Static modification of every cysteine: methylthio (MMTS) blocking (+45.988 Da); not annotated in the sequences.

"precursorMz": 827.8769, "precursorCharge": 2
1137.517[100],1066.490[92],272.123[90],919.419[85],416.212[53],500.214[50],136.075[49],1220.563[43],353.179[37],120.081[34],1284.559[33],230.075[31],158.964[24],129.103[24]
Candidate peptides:
1) EAAVM[Oxidation]AFGSIMDGPDK (probable, 90%)
Formula: C70H111N17O25S2
Precursor mass error: +0.8 ppm
Share of listed intensity explained: 86%
Bonds covered: 6 of 15
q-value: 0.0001
Source protein: Importin subunit beta-1 (KAP95, Q06142)
Residues: 387-402
Taxon: Saccharomyces cerevisiae
Measured neutral mass: 1653.739 Da
Order taken from the database: E1-A3, G8-D12, G13-K16
Fragment assignments: Imm-F at 120.081, y1-H2O at 129.103, b3 at 272.123, b4-H2O at 353.179, y4 at 416.212, b5-H2O at 500.214, y9 at 919.419, y10 at 1066.490, y11 at 1137.517, y12-CH4SO at 1220.563, y12 at 1284.559

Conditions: Material from Saccharomyces cerevisiae was analysed. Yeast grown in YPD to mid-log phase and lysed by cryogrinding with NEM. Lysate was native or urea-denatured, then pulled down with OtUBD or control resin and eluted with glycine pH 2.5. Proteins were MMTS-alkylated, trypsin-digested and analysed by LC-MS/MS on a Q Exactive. The sample: material: whole cell lysate, affinity pulldown eluate; medium: YPD; time: mid-exponential phase. Digestion protease: trypsin. Measurements were performed with Q Exactive as the instrument.